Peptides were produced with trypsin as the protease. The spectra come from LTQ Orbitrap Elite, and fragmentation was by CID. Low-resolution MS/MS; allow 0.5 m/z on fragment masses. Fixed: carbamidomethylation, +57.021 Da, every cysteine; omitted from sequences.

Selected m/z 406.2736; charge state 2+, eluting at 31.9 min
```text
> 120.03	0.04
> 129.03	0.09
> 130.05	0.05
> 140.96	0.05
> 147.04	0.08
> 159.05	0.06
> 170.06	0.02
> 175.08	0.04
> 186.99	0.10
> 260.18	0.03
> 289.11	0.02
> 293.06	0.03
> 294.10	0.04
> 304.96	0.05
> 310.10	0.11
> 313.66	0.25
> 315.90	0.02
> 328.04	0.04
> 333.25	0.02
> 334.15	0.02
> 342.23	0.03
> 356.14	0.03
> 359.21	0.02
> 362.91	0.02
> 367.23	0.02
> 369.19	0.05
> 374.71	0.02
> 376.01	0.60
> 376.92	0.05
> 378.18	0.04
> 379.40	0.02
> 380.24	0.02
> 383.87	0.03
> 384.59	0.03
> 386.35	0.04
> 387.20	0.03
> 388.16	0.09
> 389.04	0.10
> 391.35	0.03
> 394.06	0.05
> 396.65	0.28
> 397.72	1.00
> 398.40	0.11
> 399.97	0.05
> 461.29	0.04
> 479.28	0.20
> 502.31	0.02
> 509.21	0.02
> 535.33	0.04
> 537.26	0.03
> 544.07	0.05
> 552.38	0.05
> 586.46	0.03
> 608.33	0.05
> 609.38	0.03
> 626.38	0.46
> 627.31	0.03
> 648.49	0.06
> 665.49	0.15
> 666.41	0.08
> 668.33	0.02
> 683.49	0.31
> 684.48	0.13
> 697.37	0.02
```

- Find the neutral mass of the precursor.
  810.533 Da. Working: subtract the proton mass 1.00728 from the m/z, then multiply by 2.

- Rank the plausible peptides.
  KPNLVIK
Assignment confidence: good

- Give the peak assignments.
  147.04 -> y1; 260.18 -> y2; 359.21 -> y3; 586.46 -> y5; 683.49 -> y6; 552.38 -> b5; 665.49 -> b6; 129.03 -> y1-H2O; 535.33 -> b5-NH3; 648.49 -> b6-NH3; 397.72 -> parent-H2O²⁺; 666.41 -> b6 isotope; 684.48 -> y6 isotope

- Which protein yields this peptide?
  Fructose-1,6-bisphosphatase (HNR31_001224, A0A7V9Z5J4), residues 314 to 320.

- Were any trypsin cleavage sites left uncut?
  None present.

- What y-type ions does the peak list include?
  y1, y2, y3, y5 and y6.